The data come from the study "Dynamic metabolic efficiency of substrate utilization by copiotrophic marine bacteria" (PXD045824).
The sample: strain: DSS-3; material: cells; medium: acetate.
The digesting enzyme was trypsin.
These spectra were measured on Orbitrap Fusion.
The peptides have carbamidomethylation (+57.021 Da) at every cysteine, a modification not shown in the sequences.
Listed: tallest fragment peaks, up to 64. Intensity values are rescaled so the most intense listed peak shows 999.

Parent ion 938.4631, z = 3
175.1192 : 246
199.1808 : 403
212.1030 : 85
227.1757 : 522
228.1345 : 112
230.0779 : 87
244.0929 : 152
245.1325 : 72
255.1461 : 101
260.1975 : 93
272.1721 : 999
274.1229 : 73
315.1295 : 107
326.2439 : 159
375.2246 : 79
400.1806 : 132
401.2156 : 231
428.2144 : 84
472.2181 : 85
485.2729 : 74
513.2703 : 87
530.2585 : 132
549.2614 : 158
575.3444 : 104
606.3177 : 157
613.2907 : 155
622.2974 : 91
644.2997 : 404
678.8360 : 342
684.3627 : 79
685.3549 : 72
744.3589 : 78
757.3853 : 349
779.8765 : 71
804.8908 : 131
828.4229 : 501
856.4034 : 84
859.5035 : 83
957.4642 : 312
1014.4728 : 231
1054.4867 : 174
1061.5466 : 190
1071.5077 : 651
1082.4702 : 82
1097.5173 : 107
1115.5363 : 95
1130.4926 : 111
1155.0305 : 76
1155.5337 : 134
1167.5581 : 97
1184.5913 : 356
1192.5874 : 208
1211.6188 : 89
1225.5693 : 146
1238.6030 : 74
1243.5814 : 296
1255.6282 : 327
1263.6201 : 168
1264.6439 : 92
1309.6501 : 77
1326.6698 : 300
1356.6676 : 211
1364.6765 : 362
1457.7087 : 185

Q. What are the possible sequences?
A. IIVGDGEGDTGTQLMAALNEALNEEPR
Certainty: 0.90

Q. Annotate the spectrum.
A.
ion	m/z
y1+	175.1192
y2+	272.1721
y3+	401.2156
y4+	530.2585
y5+	644.2997
y6+	757.3853
y7+	828.4229
y9+	1071.5077
y10+	1184.5913
y11+	1255.6282
y12+	1326.6698
y13+	1457.7087
b2+	227.1757
b3+	326.2439
b7+	684.3627
b9+	856.4034
b11+	1014.4728
b13+	1243.5814
b14+	1356.6676
y2-NH3+	255.1461
y9-NH3+	1054.4867
y10-NH3+	1167.5581
y11-NH3+	1238.6030
y12-NH3+	1309.6501
b12-H2O+	1097.5173
b13-H2O+	1225.5693
a2+	199.1808
int. LN	228.1345
int. GDG	230.0779
int. NE	244.0929
int. LM	245.1325
int. MAA	274.1229
int. NEA	315.1295
int. ALNE	428.2144
Looks chimeric with: VADNITAMSDGNLTVDLK [z=2] - y2+ 260.1975, y3+ 375.2246, b4+ 400.1806, b5+ 513.2703, y5+ 575.3444, b7+ 685.3549, y10+ 1061.5466, y11+ 1192.5874, y12+ 1263.6201, y13+ 1364.6765